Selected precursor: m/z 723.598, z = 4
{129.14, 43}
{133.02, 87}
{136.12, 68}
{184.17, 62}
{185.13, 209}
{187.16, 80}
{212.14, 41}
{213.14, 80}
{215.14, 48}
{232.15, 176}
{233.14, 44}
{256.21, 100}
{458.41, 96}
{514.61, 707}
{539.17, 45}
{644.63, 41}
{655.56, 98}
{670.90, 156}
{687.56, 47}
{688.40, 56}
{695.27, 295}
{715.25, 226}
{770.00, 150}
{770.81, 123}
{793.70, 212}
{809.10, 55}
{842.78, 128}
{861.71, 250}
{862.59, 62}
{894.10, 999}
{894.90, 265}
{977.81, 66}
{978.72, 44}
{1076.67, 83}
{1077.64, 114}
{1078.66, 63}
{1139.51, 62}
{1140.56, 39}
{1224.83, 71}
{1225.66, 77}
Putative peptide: N[Deamidated]PPGFAFVEFEDPRDAADAVRELDGR (low); alternatively NPPGFAFVEFEDPRDAADAVRELDGR isolated at M+1 (very low)
The 1 Da shift has two readings: isotope or deamidation.
Fragment ions for the first candidate: 232.15 is y2, 458.41 is y8(2+), 514.61 is y14(3+), 770.00 is y20(3+), 793.70 is y21(3+), 842.78 is y22(3+), 861.71 is y23(3+), 894.10 is y24(3+), 213.14 is b2, 184.17 is b4(2+), 215.14 is y2-NH3, 185.13 is a2

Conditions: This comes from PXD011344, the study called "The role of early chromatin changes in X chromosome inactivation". Organism: Mus musculus. Experimental condition: strain: TX1072 female embryonic stem cell line or derived clone; material: embryonic stem cell nuclear extract; extract: anti-FLAG immunoprecipitation, on-bead digest. The protease here was trypsin. The measurements used Orbitrap Fusion as the mass spectrometer and HCD for fragmentation. Fragment masses are of low resolution, good to about 0.5 m/z.